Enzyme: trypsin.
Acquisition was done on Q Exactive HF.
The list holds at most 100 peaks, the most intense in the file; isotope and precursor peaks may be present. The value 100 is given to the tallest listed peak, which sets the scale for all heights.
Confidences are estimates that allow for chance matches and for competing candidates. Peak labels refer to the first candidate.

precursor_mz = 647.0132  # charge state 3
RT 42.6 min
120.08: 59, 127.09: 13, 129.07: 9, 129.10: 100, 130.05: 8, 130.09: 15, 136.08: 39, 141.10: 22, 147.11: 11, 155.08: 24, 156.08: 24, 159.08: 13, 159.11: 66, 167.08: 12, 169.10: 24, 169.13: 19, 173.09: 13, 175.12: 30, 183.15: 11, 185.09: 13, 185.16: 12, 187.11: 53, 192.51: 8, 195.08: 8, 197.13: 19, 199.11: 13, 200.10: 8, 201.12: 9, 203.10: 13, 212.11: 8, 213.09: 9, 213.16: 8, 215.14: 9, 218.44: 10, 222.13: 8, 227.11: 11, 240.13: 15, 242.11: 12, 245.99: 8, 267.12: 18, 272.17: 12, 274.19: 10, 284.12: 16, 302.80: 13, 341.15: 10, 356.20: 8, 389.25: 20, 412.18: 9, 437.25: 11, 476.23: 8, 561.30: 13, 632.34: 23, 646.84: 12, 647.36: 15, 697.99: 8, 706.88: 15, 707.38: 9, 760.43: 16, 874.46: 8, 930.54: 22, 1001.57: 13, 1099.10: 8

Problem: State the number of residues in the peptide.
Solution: It contains 20 residues.

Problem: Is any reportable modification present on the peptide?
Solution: Modifications to report: none.

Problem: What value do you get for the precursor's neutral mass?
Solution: 1938.018 Da, which is the difference m/z − 1.00728 multiplied by 3.

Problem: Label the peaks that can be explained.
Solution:
* 159.11 = a2
* 187.11 = b2
* 175.12 = y1
* 169.10 = b2-18
* 632.34 = y6
* 930.54 = y9
* 389.25 = y3
* 284.12 = internal-PAD
* 760.43 = y7
* 706.88 = y14(2+)
* 561.30 = y5
* 1001.57 = y10
* 242.11 = internal-PGS
* 707.38 = y14(2+)+i

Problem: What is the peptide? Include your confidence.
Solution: SVVPGSPADQAGLKAGDTIR
ID confidence: very high